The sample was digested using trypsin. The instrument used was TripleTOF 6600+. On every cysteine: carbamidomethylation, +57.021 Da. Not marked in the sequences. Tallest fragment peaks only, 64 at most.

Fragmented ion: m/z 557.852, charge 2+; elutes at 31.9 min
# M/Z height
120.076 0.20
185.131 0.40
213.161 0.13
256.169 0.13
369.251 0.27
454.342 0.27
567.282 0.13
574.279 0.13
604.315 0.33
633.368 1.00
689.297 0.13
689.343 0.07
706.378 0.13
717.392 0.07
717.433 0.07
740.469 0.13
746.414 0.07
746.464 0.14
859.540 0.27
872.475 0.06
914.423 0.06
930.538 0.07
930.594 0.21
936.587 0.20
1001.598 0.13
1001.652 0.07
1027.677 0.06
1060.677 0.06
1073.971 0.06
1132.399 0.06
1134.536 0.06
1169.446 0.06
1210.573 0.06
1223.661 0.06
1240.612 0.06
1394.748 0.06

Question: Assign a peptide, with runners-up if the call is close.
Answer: IAALLPLTFR [99%]

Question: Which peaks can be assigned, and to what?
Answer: 633.37 -> y_5 | 185.13 -> b_2 | 369.25 -> b_4 | 859.54 -> y_7 | 930.59 -> y_8 | 746.46 -> y_6 | 256.17 -> b_3 | 1001.60 -> y_9